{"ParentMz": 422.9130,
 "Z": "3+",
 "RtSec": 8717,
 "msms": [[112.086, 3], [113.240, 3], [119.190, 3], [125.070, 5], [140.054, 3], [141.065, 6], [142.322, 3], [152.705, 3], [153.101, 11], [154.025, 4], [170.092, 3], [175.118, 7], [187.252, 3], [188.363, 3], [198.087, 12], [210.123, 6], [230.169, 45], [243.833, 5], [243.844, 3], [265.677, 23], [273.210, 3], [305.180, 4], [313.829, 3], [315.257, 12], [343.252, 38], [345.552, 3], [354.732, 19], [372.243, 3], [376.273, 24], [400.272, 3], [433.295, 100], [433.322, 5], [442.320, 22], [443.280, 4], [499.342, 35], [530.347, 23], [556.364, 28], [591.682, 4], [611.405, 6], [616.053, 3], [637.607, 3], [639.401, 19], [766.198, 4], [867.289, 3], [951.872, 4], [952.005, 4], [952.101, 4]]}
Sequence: [+229.1629]-LVGGT[+79.9663]PGK[+229.1629] - very strong, 99%
Elemental formula: C48[13C]8H98N11[15N]2O17P; Precursor mass error: +1.7 ppm; Share of listed intensity explained: 69%; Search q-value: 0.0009; Protein match: Trichohyalin-plectin-homology domain-containing protein (CHLRE_02g073500v5, A0A2K3DZY8)
Assigned peaks: 376.273 is y1; 433.295 is y2; 530.347 is y3; 265.677 is y3^2; 343.252 is b1; 442.320 is b2; 499.342 is b3; 556.364 is b4; 639.401 is b5-H3PO4; 315.257 is a1; 230.169 is intact tag

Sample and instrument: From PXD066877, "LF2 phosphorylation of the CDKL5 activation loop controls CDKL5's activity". The sample under study is from Chlamydomonas reinhardtii. The sample: method: TMT 6-plex, Q Exactive Plus. The digesting enzyme was trypsin. Fragmentation method: HCD.